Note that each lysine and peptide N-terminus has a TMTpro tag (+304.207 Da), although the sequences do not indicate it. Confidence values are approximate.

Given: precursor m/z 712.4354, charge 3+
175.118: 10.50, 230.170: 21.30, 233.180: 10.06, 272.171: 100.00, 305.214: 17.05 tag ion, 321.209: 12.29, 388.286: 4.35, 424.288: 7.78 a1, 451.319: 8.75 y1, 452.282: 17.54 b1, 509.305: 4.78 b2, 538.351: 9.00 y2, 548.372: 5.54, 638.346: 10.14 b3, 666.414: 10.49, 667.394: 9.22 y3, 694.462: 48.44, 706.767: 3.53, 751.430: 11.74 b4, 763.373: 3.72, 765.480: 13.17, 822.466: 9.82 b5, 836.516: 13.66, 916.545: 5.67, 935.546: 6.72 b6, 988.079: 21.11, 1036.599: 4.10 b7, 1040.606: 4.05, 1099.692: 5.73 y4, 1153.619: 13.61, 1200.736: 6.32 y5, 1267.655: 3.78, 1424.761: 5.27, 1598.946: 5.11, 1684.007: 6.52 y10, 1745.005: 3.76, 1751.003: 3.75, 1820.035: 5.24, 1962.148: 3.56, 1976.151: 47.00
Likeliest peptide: FGELALTKESK [0.99]
Elemental formula: C79[13C]21H166N16[15N]6O27 | Monoisotopic mass: 2134.2819 Da | Share of listed intensity explained: 26% | Cleavages seen: 10 of 10 | Source protein: Trifunctional enzyme subunit alpha, mitochondrial (Hadha, Q8BMS1) | Species: Mus musculus | Order taken from the database: none

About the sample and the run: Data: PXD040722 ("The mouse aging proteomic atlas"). The sample was taken from Mus musculus. Sample details: strain: C57BL/6J; genotype: wild type; mixed in run: ages 6, 15, 24 and 30 months. Protease for the digest: trypsin. Measured on Orbitrap Fusion Lumos.